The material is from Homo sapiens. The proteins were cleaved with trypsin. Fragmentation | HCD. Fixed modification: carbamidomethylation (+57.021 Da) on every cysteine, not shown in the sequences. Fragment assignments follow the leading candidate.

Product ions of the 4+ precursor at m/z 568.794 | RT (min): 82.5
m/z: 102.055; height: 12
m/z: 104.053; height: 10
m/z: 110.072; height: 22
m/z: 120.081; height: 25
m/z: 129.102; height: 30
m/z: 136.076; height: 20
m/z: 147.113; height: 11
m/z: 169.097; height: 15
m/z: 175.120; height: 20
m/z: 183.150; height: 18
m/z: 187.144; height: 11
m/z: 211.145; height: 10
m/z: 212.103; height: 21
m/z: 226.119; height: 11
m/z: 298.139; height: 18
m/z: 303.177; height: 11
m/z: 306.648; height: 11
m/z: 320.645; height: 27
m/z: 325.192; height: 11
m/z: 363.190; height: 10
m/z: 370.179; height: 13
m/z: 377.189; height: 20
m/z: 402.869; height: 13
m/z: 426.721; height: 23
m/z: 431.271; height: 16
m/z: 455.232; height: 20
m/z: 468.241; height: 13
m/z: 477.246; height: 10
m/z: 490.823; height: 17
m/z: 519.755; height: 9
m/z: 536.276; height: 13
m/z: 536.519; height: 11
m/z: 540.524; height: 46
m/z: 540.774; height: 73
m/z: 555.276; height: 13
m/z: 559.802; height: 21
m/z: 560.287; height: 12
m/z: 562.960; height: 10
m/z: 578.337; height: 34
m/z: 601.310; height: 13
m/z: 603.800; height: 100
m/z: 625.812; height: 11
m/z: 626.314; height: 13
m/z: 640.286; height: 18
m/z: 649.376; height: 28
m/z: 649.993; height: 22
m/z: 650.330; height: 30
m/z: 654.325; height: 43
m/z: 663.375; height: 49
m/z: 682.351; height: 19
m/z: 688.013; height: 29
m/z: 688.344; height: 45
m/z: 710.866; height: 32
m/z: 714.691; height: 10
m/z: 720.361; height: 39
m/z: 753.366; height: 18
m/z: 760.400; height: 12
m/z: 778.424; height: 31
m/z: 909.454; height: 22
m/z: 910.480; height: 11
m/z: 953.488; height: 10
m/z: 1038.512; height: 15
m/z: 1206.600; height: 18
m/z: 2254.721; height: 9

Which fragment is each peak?
- immonium E, 102.055
- immonium M, 104.053
- immonium H, 110.072
- immonium F, 120.081
- PA internal, 169.097
- y1, 175.120
- a2, 183.150
- b2, 211.145
- PN internal, 212.103
- PAE internal, 298.139
- y2, 303.177
- b3, 325.192
- b7^2, 377.189
- y10^3, 402.869
- b8^2, 426.721
- y3, 431.271
- y7^2, 455.232
- y8^2, 519.755
- y19^4, 540.524
- y19^4 iso1, 540.774
- y9^2, 555.276
- y4, 578.337
- y10^2, 603.800
- PNFGSH internal, 640.286
- y5, 649.376
- y17^3, 649.993
- y17^3 iso1, 650.330
- y11^2, 654.325
- b13^2, 682.351
- y18^3, 688.013
- y18^3 iso1, 688.344
- y12^2, 710.866
- y19^3, 720.361
- b7, 753.366
- y13^2, 760.400
- y6, 778.424
- y7, 909.454
- y8, 1038.512
- y10, 1206.600

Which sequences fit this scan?
- LPNFGSHVLTPAEMEAFKQR, probability 99%